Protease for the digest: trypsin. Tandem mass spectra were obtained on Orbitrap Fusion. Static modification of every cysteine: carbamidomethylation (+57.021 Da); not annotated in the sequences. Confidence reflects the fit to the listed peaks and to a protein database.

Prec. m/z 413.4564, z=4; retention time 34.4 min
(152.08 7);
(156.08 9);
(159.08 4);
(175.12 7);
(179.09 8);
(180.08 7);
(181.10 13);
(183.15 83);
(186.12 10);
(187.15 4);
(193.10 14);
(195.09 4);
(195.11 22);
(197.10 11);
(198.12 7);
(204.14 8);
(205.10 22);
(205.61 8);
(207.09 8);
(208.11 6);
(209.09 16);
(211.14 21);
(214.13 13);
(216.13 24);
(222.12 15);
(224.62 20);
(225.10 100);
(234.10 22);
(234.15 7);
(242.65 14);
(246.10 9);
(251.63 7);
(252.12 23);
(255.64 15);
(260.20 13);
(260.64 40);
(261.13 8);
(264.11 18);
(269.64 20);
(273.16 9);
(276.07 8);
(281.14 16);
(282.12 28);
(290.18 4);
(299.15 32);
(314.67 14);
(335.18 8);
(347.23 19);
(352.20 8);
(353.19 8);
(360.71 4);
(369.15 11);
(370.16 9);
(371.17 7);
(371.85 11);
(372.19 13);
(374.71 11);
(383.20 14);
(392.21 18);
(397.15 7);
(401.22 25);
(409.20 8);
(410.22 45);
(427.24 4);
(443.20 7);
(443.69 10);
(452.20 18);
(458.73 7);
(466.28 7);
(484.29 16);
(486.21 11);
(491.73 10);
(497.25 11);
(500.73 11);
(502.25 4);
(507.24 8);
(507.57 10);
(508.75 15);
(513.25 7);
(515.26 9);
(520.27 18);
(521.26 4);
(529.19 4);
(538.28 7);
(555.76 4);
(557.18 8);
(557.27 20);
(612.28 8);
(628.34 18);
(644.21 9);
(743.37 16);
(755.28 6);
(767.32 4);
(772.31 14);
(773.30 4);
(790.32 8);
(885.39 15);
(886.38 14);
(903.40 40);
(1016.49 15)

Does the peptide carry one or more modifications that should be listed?
No, nothing to report.

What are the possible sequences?
1. HSGKQPLCDGSHSKL (high)

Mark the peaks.
y2 260.20
y3 347.23
y4 484.29
y4++ 242.65
y6 628.34
y6++ 314.67
y7 743.37
y7++ 372.19
y8 903.40
y8++ 452.20
y9 1016.49
y9++ 508.75
y10++ 557.27
y10+++ 371.85
b2 225.10
b3 282.12
b4 410.22
b4++ 205.61
b5 538.28
b5++ 269.64
b7++ 374.71
b14+++ 507.24
y4-H2O 466.28
y8-H2O 885.39
y8-NH3 886.38
y8-H2O++ 443.20
y8-NH3++ 443.69
b2-H2O 207.09
b3-H2O 264.11
b4-H2O 392.21
b5-H2O 520.27
b5-H2O++ 260.64
b5-NH3++ 261.13
a2 197.10
prec-NH3++++ 409.20
int. PL-CO 183.15
int. GK 186.12
int. SK-H2O 198.12
int. PL 211.14
int. SK 216.13
int. SGK 273.16
int. CD 276.07
int. HSK-H2O 335.18
int. HSK 353.19
int. GSHS 369.15
int. PLC 371.17
int. DGSH 397.15
int. SGKQ 401.22
int. PLCD 486.21
b14+++ isotope 507.57

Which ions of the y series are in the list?
y2, y3, y4, y6, y7, y8, y9 and y10.